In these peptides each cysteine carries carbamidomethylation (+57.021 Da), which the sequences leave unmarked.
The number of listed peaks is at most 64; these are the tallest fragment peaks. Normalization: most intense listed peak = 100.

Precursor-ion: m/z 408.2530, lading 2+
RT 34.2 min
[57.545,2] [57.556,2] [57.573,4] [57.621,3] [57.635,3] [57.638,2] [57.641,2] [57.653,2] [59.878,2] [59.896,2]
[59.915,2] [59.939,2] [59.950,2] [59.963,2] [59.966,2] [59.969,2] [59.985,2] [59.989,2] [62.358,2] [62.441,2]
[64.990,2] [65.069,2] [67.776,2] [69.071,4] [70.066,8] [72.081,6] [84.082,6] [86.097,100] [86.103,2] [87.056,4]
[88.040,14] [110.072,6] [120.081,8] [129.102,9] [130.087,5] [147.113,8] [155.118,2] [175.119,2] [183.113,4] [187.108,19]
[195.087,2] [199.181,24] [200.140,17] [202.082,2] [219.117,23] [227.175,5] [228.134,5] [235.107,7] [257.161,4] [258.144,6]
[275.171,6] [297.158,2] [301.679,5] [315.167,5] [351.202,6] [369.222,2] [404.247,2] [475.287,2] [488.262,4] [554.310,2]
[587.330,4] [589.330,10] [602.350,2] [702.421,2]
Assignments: 147.113 y1 +K; 275.171 y2 +Q; 475.287 y4 +SI; 589.330 y5 +N; 702.421 y6 +L; 227.175 b2 +IL; 129.102 y1-H2O; 130.087 y1-NH3; 257.161 y2-H2O; 258.144 y2-NH3; 199.181 a2; 200.140 int(LN-CO); 202.082 int(NS); 228.134 int(LN); 297.158 int(LNS-H2O); 315.167 int(LNS); 84.082 Imm-K-NH3; 86.097 Imm-L/I; 87.056 Imm-N
Best candidate: ILNSIQK
How sure: medium, 80%
Not ruled out: another sequence or form, very low, 20%
Observed mass: 814.491 Da

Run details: Sample from Drosophila melanogaster. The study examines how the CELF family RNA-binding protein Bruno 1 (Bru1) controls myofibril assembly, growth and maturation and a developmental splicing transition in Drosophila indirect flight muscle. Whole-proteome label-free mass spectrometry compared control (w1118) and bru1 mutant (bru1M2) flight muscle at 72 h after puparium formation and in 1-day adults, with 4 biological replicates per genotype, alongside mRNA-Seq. Conditions of this sample: material: flight muscle. Protein digestion was performed with trypsin. Mass spectrometer Q Exactive HF, fragmentation HCD.